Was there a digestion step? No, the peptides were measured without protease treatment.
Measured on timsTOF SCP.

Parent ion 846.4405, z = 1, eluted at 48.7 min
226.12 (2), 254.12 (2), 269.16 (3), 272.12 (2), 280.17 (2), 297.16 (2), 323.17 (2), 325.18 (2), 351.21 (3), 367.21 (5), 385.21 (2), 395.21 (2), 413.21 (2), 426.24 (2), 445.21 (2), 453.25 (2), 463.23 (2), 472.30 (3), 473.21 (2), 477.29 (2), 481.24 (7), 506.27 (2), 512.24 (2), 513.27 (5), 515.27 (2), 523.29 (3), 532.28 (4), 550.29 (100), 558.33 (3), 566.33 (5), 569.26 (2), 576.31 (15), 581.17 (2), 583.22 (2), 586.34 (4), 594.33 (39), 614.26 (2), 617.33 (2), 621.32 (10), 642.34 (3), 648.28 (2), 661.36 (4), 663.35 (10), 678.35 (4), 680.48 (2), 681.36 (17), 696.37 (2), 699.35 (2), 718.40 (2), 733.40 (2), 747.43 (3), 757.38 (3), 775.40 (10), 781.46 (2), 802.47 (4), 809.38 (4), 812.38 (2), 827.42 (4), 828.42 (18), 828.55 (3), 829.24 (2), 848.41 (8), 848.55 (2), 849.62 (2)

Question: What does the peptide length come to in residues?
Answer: 9 residues in total.

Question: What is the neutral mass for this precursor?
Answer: From (m/z − 1.00728) × 1 we get 845.433 Da.

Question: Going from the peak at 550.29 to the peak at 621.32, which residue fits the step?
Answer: The gap amounts to 71.03; the matching residue is alanine (A) at residue mass 71.04.

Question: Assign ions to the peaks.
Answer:
y(5): 550.29
b(7): 594.33
precursor-H2O: 828.42
b(8): 681.36
b(7)-H2O: 576.31
y(8): 775.40
y(6): 621.32
b(8)-H2O: 663.35
b(6): 481.24
a(7): 566.33
y(5)-H2O: 532.28
y(7): 678.35
internal PGAPSL: 523.29
a(4): 269.16
y(8)-H2O: 757.38
internal PGAP: 323.17
b(6)-H2O: 463.23
b(4): 297.16
internal PSLS: 385.21
y(4): 453.25
b(3): 226.12

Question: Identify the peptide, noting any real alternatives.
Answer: APGAPSLSF, very strong, 99%

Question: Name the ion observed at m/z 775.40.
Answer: The signal at m/z 775.40 corresponds to y(8), namely the last 8 residues (PGAPSLSF), charge 1+.